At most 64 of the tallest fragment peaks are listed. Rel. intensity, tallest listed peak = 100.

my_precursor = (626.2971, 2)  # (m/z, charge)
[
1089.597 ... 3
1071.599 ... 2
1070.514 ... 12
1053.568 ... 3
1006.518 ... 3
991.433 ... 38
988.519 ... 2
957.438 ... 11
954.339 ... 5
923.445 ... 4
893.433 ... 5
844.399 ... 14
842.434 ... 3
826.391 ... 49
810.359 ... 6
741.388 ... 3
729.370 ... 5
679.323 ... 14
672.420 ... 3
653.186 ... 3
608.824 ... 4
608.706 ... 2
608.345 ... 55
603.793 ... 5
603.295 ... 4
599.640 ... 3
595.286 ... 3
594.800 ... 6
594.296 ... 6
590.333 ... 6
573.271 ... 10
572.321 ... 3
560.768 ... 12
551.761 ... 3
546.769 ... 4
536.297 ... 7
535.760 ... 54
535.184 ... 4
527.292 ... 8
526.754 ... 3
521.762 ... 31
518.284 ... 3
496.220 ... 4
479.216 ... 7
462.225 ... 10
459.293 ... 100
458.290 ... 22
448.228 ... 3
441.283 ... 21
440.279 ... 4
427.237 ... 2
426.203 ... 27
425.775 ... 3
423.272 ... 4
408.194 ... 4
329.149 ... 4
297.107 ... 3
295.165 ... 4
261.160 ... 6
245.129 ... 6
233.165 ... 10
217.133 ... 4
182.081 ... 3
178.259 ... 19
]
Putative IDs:
1. FIM(+15.99)DRFPFY [almost certain]
Mods: oxidation on M3 | Mass error: +0.2 ppm | Bond coverage: 7 of 8 | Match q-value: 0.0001 | Neutral mass: 1250.580 Da | Order not shown by the fragments: F1-I2
Interpreted peaks:
* 182.081 = y1
* 233.165 = a2
* 261.160 = b2
* 329.149 = y2
* 408.194 = b3
* 426.203 = y3
* 462.225 = b7 2+
* 496.220 = y7 2+
* 526.754 = b8-H2O 2+
* 535.760 = b8 2+
* 573.271 = y4
* 594.296 = precursor-CH4SO 2+
* 594.800 = precursor-CH4SO 2+ iso1
* 679.323 = b5
* 729.370 = y5
* 826.391 = b6
* 844.399 = y6
* 923.445 = b7
* 991.433 = y7
* 1006.518 = b8-CH4SO
* 1070.514 = b8

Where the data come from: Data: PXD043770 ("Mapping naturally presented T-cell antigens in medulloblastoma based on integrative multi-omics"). The sample originates from Homo sapiens. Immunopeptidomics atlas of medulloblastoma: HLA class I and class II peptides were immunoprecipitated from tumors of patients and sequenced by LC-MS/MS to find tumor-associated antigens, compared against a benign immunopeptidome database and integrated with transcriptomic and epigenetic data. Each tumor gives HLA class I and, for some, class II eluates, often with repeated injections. The sample: material: brain tumor tissue; clinical group: medulloblastoma; extract: HLA class I immunoprecipitation (W6/32). The experiment did not involve protease digestion of the sample. The fragmentation method was CID, and the measurements were made on Orbitrap Fusion Lumos.